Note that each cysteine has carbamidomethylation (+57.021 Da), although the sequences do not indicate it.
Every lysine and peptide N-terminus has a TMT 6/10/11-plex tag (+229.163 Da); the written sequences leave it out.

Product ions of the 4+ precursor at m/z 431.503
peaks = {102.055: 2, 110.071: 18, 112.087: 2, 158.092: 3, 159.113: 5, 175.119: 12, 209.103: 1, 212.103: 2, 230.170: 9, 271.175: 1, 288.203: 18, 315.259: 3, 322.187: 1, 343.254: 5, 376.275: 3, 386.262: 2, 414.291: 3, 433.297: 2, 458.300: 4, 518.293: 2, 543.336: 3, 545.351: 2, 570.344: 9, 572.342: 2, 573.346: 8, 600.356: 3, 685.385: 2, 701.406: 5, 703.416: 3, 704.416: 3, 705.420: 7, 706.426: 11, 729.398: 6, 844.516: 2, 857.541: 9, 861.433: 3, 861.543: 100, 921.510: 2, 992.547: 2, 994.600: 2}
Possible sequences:
1. IAEGEHPKDIR (confident)
Molecular formula: C70[13C]8H129N19[15N]2O22 | Bonds covered: 8 of 10 | Protein's organism: Homo sapiens | Stretches of unproven order: P7-D9
Explained peaks:
mz,ion
102.055,E immonium
110.071,H immonium
112.087,R-NH3 immonium
158.092,y1-NH3
175.119,y1
230.170,intact tag
271.175,y2-NH3
288.203,y2
315.259,a1
343.254,b1
414.291,b2
543.336,b3
570.344,internal PKD
600.356,b4
701.406,a5
729.398,b5
857.541,y5
994.600,y6

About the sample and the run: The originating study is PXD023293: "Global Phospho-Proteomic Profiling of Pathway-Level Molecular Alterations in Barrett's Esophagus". Material from Homo sapiens was analysed. The protein sample was treated with trypsin for digestion. Instrument: Q Exactive HF-X. The peak lists were processed by MaxQuant, which moves fragments of known charge to their 1+ m/z.